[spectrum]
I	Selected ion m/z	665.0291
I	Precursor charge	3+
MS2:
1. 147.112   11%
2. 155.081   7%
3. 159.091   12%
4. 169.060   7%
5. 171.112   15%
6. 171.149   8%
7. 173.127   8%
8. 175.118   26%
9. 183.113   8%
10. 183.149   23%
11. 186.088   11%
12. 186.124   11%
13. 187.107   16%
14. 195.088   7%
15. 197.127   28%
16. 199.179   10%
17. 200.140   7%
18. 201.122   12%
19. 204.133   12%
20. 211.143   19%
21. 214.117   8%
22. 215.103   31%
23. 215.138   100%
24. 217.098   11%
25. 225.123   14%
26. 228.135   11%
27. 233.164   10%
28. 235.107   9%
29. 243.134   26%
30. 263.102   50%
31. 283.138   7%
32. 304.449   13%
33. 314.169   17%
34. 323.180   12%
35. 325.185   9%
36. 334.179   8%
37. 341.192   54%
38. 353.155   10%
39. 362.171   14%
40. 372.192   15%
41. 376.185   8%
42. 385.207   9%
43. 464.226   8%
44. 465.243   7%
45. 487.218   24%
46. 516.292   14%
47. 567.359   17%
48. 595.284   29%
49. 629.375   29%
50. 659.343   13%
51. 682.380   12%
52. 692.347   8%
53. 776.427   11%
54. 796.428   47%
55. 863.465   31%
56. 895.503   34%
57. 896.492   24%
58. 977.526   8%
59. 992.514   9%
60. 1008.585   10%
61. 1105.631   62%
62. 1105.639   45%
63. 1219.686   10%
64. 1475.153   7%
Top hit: ELFDVVANPLVNDLIHGK (very strong, 99%)
PTMs: none
Elemental formula: C91H145N23O27
Calculated mass: 1992.0680 Da
Backbone bonds with an ion: 11 of 17
From protein: Kinesin-like protein KIF23 (KIF23, Q02241)
Taxon: Homo sapiens
Order not shown by the fragments: E1-L2, F3-A7
Assigned peaks: [(147.112, "y_1"), (186.124, "y_2-H2O"), (187.107, "y_2-NH3"), (204.133, "y_2"), (215.138, "a_2"), (225.123, "b_2-H2O"), (243.134, "b_2"), (283.138, "internal ANP"), (314.169, "internal DVV"), (323.180, "y_3-H2O"), (325.185, "internal NPL"), (341.192, "y_3"), (362.171, "internal FDV"), (372.192, "b_3-H2O"), (376.185, "internal LFD"), (385.207, "internal DVVA"), (487.218, "b_4-H2O"), (567.359, "y_5"), (659.343, "p-NH3+++"), (682.380, "y_6"), (796.428, "y_7"), (895.503, "y_8"), (1008.585, "y_9"), (1105.639, "y_10"), (1219.686, "y_11")]

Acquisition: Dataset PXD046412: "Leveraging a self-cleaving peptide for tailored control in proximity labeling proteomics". The sample was obtained from Homo sapiens. Experimental condition: material: cells; extract: streptavidin pull-down of biotinylated proteins. Proteins were digested with trypsin. Instrument | Q Exactive HF. Multiply charged fragments may be listed at their singly charged m/z, since the data were charge-deconvoluted.